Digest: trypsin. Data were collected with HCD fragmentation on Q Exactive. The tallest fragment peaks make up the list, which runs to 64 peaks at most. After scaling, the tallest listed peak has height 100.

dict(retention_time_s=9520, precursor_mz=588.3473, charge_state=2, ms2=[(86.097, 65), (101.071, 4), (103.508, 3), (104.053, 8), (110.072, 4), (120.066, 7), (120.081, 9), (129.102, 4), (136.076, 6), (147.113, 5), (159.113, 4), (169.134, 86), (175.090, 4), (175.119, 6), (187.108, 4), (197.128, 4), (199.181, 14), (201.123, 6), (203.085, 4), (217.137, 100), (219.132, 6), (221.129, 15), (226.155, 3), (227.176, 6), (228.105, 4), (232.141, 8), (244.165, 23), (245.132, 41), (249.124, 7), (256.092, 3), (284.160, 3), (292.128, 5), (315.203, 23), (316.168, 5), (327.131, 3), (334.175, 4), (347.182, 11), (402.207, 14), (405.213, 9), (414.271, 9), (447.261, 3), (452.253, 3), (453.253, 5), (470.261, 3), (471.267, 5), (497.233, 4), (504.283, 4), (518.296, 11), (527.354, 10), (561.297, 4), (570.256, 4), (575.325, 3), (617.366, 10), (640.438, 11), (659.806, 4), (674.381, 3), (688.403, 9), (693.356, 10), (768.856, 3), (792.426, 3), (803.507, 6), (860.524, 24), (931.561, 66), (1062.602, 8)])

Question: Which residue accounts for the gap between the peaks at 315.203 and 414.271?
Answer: The peaks are 99.068 apart, matching valine (V) with residue mass 99.068.

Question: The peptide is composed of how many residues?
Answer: 11 residues.

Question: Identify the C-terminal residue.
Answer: Lysine [K].

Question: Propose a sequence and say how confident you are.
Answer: LMAGYILVAPK
Match confidence: high

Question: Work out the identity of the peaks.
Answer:
immonium L/I	86.10
immonium M	104.05
y1-H2O	129.10
immonium Y	136.08
y1	147.11
MA-CO internal	175.09
IL-CO internal	199.18
MA internal	203.09
a2	217.14
y2-H2O	226.16
IL internal	227.18
y2	244.17
b2	245.13
AGY internal	292.13
y3	315.20
b3	316.17
GYI internal	334.18
AGYI internal	405.21
y4	414.27
GYIL internal	447.26
y5	527.35
y6	640.44
y7	803.51
y8	860.52
y9	931.56
y10	1062.60